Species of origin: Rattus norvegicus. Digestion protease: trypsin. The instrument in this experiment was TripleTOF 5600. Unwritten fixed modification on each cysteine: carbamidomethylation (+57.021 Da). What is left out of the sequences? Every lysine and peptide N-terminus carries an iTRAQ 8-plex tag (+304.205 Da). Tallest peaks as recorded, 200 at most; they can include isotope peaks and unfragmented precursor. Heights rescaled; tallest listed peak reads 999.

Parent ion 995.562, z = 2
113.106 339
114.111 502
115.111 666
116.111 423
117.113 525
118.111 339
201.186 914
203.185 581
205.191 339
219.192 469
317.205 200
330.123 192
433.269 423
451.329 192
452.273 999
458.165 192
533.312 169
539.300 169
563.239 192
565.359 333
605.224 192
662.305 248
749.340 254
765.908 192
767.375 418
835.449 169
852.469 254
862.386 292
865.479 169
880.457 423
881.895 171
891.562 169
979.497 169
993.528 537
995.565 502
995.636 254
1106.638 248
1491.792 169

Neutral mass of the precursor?
Evaluating 2 × (m/z − 1.00728) gives 1989.109 Da.

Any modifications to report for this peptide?
None to report.

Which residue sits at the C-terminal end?
Lysine, symbol K.

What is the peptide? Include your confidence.
1) QSCSILISTMNK	firm, 99%

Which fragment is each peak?
565.359 (y2), 433.269 (b1), 767.375 (b4), 880.457 (b5), 993.528 (b6), 1106.638 (b7), 113.106 (tag reporter), 114.111 (tag reporter), 115.111 (tag reporter), 116.111 (tag reporter), 117.113 (tag reporter), 118.111 (tag reporter)

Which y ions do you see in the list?
y2.